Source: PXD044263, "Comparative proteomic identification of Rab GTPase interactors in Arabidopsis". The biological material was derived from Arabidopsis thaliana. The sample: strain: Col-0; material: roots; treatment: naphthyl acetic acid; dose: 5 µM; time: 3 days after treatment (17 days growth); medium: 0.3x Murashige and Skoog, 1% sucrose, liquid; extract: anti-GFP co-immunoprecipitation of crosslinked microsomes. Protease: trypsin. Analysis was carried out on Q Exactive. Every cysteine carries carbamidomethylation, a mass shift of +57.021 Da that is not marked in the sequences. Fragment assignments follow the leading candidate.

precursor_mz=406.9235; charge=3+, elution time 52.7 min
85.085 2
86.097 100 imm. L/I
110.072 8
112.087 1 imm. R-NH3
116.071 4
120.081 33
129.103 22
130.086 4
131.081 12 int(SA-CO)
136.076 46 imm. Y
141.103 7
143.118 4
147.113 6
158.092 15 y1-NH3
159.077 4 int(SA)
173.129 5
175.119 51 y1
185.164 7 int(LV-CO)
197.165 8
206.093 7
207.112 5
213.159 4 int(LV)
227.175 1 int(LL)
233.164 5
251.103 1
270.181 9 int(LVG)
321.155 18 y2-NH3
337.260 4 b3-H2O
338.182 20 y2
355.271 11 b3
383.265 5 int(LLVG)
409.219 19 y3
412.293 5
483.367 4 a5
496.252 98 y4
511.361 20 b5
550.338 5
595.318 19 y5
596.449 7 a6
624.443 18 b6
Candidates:
#1 KLLVGLVSAYR (confidence 99%)
Modifications: none
Molecular formula: C57H99N15O14
Monoisotopic mass: 1217.7496 Da
Precursor error: -0.8 ppm
Bond coverage: 7 of 10
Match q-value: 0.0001
Measured neutral mass: 1217.749 Da
Residues whose order the peaks leave open: K1-L3, V4-G5